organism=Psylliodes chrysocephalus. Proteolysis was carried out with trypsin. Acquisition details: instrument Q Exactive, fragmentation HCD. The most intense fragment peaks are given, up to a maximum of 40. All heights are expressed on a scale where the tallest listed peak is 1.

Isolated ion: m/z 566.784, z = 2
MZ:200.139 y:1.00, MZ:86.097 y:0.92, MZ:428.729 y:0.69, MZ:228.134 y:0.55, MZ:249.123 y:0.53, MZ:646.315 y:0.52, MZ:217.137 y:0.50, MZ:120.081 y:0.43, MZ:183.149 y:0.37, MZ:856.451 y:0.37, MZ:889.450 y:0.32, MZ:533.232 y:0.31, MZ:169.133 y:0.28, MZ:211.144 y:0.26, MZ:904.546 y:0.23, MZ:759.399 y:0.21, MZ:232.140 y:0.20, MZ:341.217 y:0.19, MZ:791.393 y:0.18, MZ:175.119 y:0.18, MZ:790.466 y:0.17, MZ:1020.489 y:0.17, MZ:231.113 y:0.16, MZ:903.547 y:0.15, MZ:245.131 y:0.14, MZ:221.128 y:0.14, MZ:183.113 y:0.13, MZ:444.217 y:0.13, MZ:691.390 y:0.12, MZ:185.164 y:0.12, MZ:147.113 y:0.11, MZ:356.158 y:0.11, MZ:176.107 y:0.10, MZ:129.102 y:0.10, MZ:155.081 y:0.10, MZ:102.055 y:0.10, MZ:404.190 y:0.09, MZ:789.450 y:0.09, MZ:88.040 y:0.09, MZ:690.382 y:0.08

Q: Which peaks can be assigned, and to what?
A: 86.097 imm L/I | 88.040 imm D | 102.055 a(1) | 120.081 imm F | 175.119 y(1) | 183.149 int(PL-CO) | 211.144 int(PL) | 249.123 a(2) | 356.158 b(3)-H2O | 404.190 y(3) | 428.729 y(7) 2+ | 533.232 y(4) | 646.315 y(5) | 759.399 y(6) | 856.451 y(7)

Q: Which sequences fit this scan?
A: EFPLIENDR
Assignment confidence: firm
Alternatives: none